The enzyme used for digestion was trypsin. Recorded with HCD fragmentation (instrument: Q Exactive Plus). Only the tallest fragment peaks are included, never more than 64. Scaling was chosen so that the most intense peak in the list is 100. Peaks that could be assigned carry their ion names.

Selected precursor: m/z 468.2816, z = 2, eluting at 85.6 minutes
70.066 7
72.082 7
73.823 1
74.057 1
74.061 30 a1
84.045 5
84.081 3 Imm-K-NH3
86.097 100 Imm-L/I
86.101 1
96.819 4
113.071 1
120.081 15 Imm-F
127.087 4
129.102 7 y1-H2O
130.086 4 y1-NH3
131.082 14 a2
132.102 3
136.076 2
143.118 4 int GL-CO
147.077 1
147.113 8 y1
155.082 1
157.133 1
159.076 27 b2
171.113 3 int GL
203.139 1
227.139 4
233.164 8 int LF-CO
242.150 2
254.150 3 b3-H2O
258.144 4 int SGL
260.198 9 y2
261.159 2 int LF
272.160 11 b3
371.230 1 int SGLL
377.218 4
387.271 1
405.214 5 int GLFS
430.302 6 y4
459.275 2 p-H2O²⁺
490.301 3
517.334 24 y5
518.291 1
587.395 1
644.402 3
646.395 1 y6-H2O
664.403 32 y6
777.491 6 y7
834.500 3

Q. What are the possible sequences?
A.
- TGLFSGLLK | near certain

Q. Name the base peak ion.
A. Peak m/z 86.097 -> Imm-L/I: the immonium ion of leucine or isoleucine.

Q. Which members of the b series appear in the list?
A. b2 and b3.

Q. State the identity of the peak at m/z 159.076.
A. The ion at m/z 159.076 is b2, corresponding to the first 2 residues (TG), charge 1+.